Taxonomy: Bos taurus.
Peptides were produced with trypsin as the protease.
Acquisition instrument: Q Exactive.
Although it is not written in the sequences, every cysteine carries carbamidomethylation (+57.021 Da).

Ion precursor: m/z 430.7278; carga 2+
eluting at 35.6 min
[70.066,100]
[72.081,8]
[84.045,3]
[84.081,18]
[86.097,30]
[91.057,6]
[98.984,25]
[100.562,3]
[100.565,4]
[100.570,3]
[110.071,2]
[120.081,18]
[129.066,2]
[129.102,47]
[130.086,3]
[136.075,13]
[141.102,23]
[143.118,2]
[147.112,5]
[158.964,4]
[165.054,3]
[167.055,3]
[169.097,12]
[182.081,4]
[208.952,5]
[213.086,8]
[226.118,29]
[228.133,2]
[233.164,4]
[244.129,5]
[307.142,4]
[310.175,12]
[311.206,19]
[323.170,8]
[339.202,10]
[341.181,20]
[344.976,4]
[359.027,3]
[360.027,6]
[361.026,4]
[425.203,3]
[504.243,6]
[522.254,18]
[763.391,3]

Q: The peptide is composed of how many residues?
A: The peptide has 8 residues.

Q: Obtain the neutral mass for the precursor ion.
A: In daltons, 859.441, from (m/z − 1.00728) × 2.

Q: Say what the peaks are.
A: 70.066 (imm P) | 84.081 (imm K-NH3) | 86.097 (imm L/I) | 129.066 (internal-AG) | 136.075 (imm Y) | 141.102 (a2) | 169.097 (b2) | 182.081 (y1) | 213.086 (internal-PD) | 226.118 (b3) | 244.129 (internal-DK) | 310.175 (y2) | 311.206 (a4) | 339.202 (b4) | 341.181 (internal-PDK) | 425.203 (y3) | 504.243 (y4-H2O) | 522.254 (y4) | 763.391 (y7)

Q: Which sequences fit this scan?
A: PAGLPDKY 0.99